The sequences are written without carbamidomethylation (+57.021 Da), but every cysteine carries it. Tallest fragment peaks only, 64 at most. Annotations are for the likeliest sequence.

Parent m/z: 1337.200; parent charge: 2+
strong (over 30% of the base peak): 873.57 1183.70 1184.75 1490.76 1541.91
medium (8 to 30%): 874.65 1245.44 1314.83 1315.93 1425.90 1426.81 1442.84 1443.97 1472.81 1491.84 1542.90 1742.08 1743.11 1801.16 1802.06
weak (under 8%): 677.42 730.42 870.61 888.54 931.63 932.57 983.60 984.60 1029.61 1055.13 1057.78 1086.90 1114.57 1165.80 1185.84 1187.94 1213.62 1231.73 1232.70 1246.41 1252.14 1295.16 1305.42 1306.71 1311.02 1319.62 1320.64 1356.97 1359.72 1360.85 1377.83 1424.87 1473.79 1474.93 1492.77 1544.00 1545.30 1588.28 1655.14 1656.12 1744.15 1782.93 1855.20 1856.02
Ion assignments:
m/z 677.42: y7
m/z 873.57: y9
m/z 1029.61: y11
m/z 1183.70: y13
m/z 1314.83: y14
m/z 1442.84: y15
m/z 1541.91: y16
m/z 1742.08: y18
m/z 1855.20: y19
m/z 1245.44: y25^2
m/z 932.57: b9
m/z 1231.73: b12
m/z 1359.72: b13
m/z 1490.76: b14
m/z 1165.80: y13-H2O
m/z 1424.87: y15-H2O
m/z 1114.57: b11-H2O
m/z 1213.62: b12-H2O
m/z 1472.81: b14-H2O
m/z 1782.93: b18-H2O
m/z 874.65: y9 M+1
m/z 1184.75: y13 M+1
m/z 1232.70: b12 M+1
m/z 1315.93: y14 M+1
m/z 1360.85: b13 M+1
m/z 1443.97: y15 M+1
m/z 1491.84: b14 M+1
m/z 1542.90: y16 M+1
m/z 1743.11: y18 M+1
m/z 1856.02: y19 M+1
Assignment: ALN[+0.9840]GM[+15.9949]DSLLSIVQMPGGVPVATTSIGK
Confidence in the match: 85%
Alternatives: something unlisted (15%)
PTMs: deamidation on N3 and oxidation on M5 | Elemental formula: C115H197N29O39S2 | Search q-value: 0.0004

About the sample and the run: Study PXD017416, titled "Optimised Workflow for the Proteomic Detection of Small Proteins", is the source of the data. Taxonomy: Bacillus subtilis subsp. subtilis str. 168. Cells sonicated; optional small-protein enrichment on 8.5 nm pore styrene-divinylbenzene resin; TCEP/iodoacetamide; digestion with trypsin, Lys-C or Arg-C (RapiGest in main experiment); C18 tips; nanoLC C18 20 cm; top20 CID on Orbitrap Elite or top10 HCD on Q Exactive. Conditions of this sample: strain: 168 trp+; material: cells (intracellular proteins); extract: Lys-C digest; method: LTQ Orbitrap Elite, CID. The digest was prepared with trypsin. The fragments were produced by CID. Fragment masses are of low resolution, good to about 0.5 m/z.